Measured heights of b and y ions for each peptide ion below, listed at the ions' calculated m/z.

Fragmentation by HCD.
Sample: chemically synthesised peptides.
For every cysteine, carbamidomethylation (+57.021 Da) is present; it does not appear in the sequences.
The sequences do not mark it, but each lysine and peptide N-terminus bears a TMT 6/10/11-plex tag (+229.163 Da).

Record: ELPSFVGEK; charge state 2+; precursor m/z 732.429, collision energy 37
- Peak: 359.2128, Intensity: 100 [b_1]
- Peak: 376.2757, Intensity: 24 [y_1]
- Peak: 472.2969, Intensity: 49 [b_2]
- Peak: 496.7843, Intensity: 1 [y_7++]
- Peak: 505.3183, Intensity: 6 [y_2]
- Peak: 562.3398, Intensity: 40 [y_3]
- Peak: 569.3496, Intensity: 3 [b_3]
- Peak: 656.3817, Intensity: 8 [b_4]
- Peak: 661.4082, Intensity: 17 [y_4]
- Peak: 803.4501, Intensity: 13 [b_5]
- Peak: 808.4766, Intensity: 9 [y_5]
- Peak: 895.5087, Intensity: 9 [y_6]
- Peak: 902.5185, Intensity: 8 [b_6]
- Peak: 959.5400, Intensity: 3 [b_7]
- Peak: 992.5614, Intensity: 52 [y_7]
- Peak: 1088.5825, Intensity: 5 [b_8]
- Peak: 1105.6455, Intensity: 10 [y_8]

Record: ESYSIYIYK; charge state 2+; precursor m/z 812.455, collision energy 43
- Peak: 359.2128, Intensity: 59 [b_1]
- Peak: 376.2757, Intensity: 63 [y_1]
- Peak: 446.2448, Intensity: 55 [b_2]
- Peak: 539.3391, Intensity: 64 [y_2]
- Peak: 609.3082, Intensity: 38 [b_3]
- Peak: 633.3526, Intensity: 5 [y_8++]
- Peak: 652.4232, Intensity: 25 [y_3]
- Peak: 696.3402, Intensity: 100 [b_4]
- Peak: 809.4243, Intensity: 56 [b_5]
- Peak: 815.4865, Intensity: 24 [y_4]
- Peak: 972.4876, Intensity: 42 [b_6]
- Peak: 1015.6025, Intensity: 6 [y_6]
- Peak: 1085.5717, Intensity: 12 [b_7]

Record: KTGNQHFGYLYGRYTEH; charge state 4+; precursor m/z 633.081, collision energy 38
- Peak: 156.0768, Intensity: 88 [y_1]
- Peak: 285.1194, Intensity: 3 [y_2]
- Peak: 294.2177, Intensity: 2 [b_1++]
- Peak: 344.7415, Intensity: 3 [b_2++]
- Peak: 373.2523, Intensity: 4 [b_3++]
- Peak: 375.5574, Intensity: 16 [b_6+++]
- Peak: 386.1670, Intensity: 2 [y_3]
- Peak: 424.5802, Intensity: 6 [b_7+++]
- Peak: 430.2737, Intensity: 28 [b_4++]
- Peak: 443.5874, Intensity: 31 [b_8+++]
- Peak: 463.2118, Intensity: 2 [y_7++]
- Peak: 494.3030, Intensity: 100 [b_5++]
- Peak: 497.9418, Intensity: 7 [b_9+++]
- Peak: 549.2303, Intensity: 2 [y_4]
- Peak: 562.8325, Intensity: 43 [b_6++]
- Peak: 587.4281, Intensity: 3 [b_1]
- Peak: 636.3667, Intensity: 6 [b_7++]
- Peak: 661.0318, Intensity: 2 [b_13+++]
- Peak: 664.8774, Intensity: 12 [b_8++]
- Peak: 746.4091, Intensity: 4 [b_9++]
- Peak: 749.0688, Intensity: 2 [b_15+++]
- Peak: 762.3529, Intensity: 9 [y_6]
- Peak: 792.0830, Intensity: 7 [b_16+++]
- Peak: 802.9511, Intensity: 1 [b_10++]
- Peak: 859.5402, Intensity: 5 [b_4]
- Peak: 925.4163, Intensity: 14 [y_7]
- Peak: 987.5988, Intensity: 6 [b_5]
- Peak: 1038.5004, Intensity: 7 [y_8]
- Peak: 1201.5636, Intensity: 4 [y_9]
- Peak: 1258.5851, Intensity: 13 [y_10]
- Peak: 1405.6536, Intensity: 3 [y_11]

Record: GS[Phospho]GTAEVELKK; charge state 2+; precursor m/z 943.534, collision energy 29
- Peak: 287.1917, Intensity: 19 [b_1]
- Peak: 376.2757, Intensity: 100 [y_1]
- Peak: 454.1900, Intensity: 37 [b_2]
- Peak: 716.9424, Intensity: 50 [y_9++]
- Peak: 733.5336, Intensity: 30 [y_2]
- Peak: 755.8995, Intensity: 16 [b_10++]
- Peak: 812.3389, Intensity: 23 [b_6]
- Peak: 975.6603, Intensity: 38 [y_4]
- Peak: 1040.4498, Intensity: 16 [b_8]
- Peak: 1074.7288, Intensity: 37 [y_5]
- Peak: 1203.7712, Intensity: 24 [y_6]
- Peak: 1274.8083, Intensity: 22 [y_7]
- Peak: 1432.8776, Intensity: 64 [y_9]